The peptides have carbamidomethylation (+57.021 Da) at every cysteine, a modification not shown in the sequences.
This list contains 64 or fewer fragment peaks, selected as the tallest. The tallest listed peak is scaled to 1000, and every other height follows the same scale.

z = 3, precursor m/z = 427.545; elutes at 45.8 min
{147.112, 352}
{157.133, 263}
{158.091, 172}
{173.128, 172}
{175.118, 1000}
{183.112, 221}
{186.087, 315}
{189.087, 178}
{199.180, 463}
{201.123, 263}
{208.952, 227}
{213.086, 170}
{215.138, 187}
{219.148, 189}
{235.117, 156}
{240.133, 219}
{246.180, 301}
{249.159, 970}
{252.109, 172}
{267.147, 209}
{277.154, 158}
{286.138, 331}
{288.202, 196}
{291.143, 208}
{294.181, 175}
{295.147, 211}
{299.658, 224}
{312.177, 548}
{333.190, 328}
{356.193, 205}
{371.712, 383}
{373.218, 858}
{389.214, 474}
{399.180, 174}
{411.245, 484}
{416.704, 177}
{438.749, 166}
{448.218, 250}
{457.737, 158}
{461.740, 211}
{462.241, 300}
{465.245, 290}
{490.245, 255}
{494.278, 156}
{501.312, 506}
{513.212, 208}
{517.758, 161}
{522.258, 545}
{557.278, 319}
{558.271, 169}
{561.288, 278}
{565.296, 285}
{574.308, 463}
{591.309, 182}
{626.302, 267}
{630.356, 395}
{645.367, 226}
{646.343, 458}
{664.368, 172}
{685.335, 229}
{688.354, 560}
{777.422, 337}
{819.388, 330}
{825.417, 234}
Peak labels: 175.118 [y1 +R] | 312.177 [y2 +H] | 411.245 [y3 +V] | 574.308 [y4 +Y] | 688.354 [y5 +N] | 819.388 [y6 +M] | 277.154 [b2 +YL] | 158.091 [y1-NH3] | 295.147 [y2-NH3] | 557.278 [y4-NH3] | 249.159 [a2]
Matches: {"YLANMNYVHR": "near certain"}
Mods: none; Chemical formula: C57H85N17O15S; Intensity explained: 27%; Bond coverage: 7 of 9; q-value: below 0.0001; From protein: Ephrin type-A receptor 2 (EPHA2, P29317); Taxon: Homo sapiens; Precursor neutral mass: 1279.613 Da; Order not fixed by the main ion series: Y1-L2, A3-N4

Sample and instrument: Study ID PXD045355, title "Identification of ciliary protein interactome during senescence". Origin (species): Homo sapiens. Protease: trypsin. Spectra from Q Exactive.